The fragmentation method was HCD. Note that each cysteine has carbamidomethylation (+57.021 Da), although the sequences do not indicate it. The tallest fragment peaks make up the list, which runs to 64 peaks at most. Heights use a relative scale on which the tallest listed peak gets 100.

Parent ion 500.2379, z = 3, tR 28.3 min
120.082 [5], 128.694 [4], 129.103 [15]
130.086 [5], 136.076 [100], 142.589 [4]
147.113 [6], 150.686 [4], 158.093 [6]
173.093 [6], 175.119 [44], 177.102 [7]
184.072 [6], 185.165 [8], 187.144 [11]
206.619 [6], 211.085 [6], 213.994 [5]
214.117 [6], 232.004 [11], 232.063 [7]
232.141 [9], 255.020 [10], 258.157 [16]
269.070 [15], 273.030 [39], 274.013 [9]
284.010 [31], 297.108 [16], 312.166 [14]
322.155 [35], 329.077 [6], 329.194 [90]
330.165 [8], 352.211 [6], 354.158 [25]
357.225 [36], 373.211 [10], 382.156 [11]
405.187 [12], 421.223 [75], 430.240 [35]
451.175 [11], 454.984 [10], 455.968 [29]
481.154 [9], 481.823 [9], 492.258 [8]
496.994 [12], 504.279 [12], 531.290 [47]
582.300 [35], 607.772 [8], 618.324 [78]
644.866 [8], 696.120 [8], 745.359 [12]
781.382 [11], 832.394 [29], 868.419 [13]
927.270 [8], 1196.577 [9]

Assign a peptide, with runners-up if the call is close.
GVSCGGLSYSTTPGR
Posterior probability: 99%

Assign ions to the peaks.
175.119 is y1+, 232.141 is y2+, 329.194 is y3+, 430.240 is y4+, 531.290 is y5+, 618.324 is y6+, 781.382 is y7+, 868.419 is y8+, 158.093 is y1-NH3+, 312.166 is y3-NH3+, 206.619 is y4-H2O++, 129.103 is a2+, 136.076 is imm. Y

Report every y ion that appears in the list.
y1, y2, y3, y4, y5, y6, y7 and y8.

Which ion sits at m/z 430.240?
The annotation at m/z 430.240 is y4+, which stands for the last 4 residues (TPGR), charge 1+.

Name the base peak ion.
You are looking at imm. Y at m/z 136.076, which corresponds to the immonium ion of tyrosine.